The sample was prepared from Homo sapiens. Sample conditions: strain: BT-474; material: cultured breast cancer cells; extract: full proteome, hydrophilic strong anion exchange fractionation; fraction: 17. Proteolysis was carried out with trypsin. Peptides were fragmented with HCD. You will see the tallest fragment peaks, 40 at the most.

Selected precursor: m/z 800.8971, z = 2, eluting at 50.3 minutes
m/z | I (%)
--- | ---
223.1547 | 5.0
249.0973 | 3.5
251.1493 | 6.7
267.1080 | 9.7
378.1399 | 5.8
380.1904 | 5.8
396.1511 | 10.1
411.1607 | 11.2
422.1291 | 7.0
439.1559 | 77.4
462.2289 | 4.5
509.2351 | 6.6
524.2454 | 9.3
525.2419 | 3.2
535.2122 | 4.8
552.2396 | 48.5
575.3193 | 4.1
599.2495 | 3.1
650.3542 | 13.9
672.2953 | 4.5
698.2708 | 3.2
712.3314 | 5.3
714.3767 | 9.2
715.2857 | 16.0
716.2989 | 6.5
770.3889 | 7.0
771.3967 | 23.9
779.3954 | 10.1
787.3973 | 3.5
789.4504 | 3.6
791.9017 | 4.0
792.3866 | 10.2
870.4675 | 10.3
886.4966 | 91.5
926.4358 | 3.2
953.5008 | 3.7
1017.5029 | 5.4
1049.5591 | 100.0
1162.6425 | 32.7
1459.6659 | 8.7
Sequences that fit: {"[Carbamyl]-EEHIYPTIIGTER": 0.99}
PTMs: carbamylation on the N-terminus
Calculated mass: 1599.7893 Da
Intensity explained: 73%
Protein's organism: Homo sapiens
Precursor neutral mass: 1599.780 Da
Residues the ladder does not order: E1-E2, T7-I9, G10-R13
Fragment annotation: 223.1547 [HI-CO internal], 249.0973 [EH-H2O internal], 251.1493 [HI internal], 267.1080 [EH internal], 380.1904 [EHI internal], 411.1607 [a3], 439.1559 [b3], 462.2289 [y4], 524.2454 [a4], 552.2396 [b4], 650.3542 [y11^2+], 789.4504 [y7], 791.9017 [parent-H2O^2+], 792.3866 [parent-NH3^2+], 886.4966 [y8], 1049.5591 [y9], 1162.6425 [y10]